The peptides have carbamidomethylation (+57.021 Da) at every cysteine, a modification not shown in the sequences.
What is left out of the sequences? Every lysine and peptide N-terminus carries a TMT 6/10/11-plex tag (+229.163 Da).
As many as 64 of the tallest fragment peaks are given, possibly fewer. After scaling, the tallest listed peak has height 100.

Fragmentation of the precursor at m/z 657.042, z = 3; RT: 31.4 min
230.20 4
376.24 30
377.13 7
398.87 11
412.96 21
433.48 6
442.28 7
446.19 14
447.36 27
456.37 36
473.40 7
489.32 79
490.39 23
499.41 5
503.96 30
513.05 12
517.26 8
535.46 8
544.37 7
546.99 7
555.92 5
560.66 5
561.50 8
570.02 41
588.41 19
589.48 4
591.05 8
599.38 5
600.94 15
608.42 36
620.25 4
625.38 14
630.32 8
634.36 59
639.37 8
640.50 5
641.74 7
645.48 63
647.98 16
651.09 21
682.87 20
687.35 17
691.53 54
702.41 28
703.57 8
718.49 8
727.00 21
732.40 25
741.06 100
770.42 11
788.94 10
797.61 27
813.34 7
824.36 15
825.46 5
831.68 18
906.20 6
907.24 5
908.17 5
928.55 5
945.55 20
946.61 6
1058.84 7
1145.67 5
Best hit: ASELGHSLNENVLK (prob. 99%)
Modified residues: only the fixed ones; Molecular formula: C80[13C]8H147N21[15N]2O27; Matched intensity: 67%; Bonds covered: 11 of 13; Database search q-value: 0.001; Taxon: Homo sapiens; Residues whose order the peaks leave open: A1-E3
Peaks accounted for:
230.20 4 n/a
376.24 30 y1
377.13 7 y1 isotope
398.87 11 n/a
412.96 21 b6 2+
433.48 6 n/a
442.28 7 n/a
446.19 14 n/a
447.36 27 b7-H2O 2+ or y10 3+
456.37 36 b7 2+
473.40 7 y6 2+
489.32 79 y2
490.39 23 y2 isotope
499.41 5 n/a
503.96 30 b8-H2O 2+
513.05 12 b8 2+
517.26 8 b3
535.46 8 n/a
544.37 7 n/a
546.99 7 n/a
555.92 5 n/a
560.66 5 n/a
561.50 8 n/a
570.02 41 b9 2+
588.41 19 y3
589.48 4 y3 isotope
591.05 8 n/a
599.38 5 n/a
600.94 15 n/a
608.42 36 n/a
620.25 4 n/a
625.38 14 b10-H2O 2+
630.32 8 b4
634.36 59 b10 2+
639.37 8 n/a
640.50 5 n/a
641.74 7 y9 2+
645.48 63 n/a
647.98 16 n/a
651.09 21 p-H2O 3+
682.87 20 n/a
687.35 17 b5
691.53 54 b11 2+
702.41 28 y4
703.57 8 y4 isotope
718.49 8 n/a
727.00 21 y11 2+
732.40 25 n/a
741.06 100 b12 2+
770.42 11 n/a
788.94 10 n/a
797.61 27 b13 2+
813.34 7 n/a
824.36 15 b6
825.46 5 b6 isotope
831.68 18 n/a
906.20 6 n/a
907.24 5 n/a
908.17 5 n/a
928.55 5 y6-NH3
945.55 20 y6
946.61 6 y6 isotope
1058.84 7 n/a
1145.67 5 y8

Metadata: Sampled organism(s): Homo sapiens. Sample conditions: material: cells (streptavidin-enriched proximity-labeled proteins); genotype: doxycycline-inducible AT1R-APEX overexpression; extract: biotin-streptavidin enrichment; method: TMT multiplexed labeling, Orbitrap. Enzyme: trypsin. Fragmentation used: CID. Fragment tolerance: 0.5 m/z.